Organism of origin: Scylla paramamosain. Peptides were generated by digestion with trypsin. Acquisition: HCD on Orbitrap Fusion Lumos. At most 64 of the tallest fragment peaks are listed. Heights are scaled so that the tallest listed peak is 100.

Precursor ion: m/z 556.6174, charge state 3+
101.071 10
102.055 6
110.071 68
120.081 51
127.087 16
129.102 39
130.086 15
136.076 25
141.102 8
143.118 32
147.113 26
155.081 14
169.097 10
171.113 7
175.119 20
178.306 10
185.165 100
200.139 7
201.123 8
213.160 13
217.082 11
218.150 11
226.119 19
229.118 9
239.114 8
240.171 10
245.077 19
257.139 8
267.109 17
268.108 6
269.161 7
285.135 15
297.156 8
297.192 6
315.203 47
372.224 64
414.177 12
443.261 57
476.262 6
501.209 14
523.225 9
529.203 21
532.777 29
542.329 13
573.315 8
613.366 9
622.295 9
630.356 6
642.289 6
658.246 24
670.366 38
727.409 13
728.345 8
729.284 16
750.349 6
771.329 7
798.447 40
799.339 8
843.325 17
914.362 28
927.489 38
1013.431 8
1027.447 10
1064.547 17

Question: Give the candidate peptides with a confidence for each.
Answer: VIDEFHEANAVAGPAK
Confidence in the match: 99%
Also possible: none in contention

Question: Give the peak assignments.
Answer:
* 147.113 = y1
* 218.150 = y2
* 315.203 = y3
* 372.224 = y4
* 443.261 = y5
* 542.329 = y6
* 613.366 = y7
* 727.409 = y8
* 798.447 = y9
* 927.489 = y10
* 1064.547 = y11
* 532.777 = y11++
* 728.345 = y14++
* 213.160 = b2
* 129.102 = y1-H2O
* 130.086 = y1-NH3
* 200.139 = y2-H2O
* 201.123 = y2-NH3
* 297.192 = y3-H2O
* 185.165 = a2
* 127.087 = internal-GP-CO
* 141.102 = internal-PA-CO
* 143.118 = internal-AV-CO
* 155.081 = internal-GP
* 169.097 = internal-PA
* 171.113 = internal-AV
* 217.082 = internal-DE-CO
* 226.119 = internal-AGP
* 229.118 = internal-ID
* 239.114 = internal-HE-CO
* 245.077 = internal-DE
* 257.139 = internal-FH-CO
* 267.109 = internal-HE
* 285.135 = internal-FH
* 297.156 = internal-AGPA
* 414.177 = internal-EFH
* 529.203 = internal-DEFH
* 102.055 = imm. E
* 110.071 = imm. H
* 120.081 = imm. F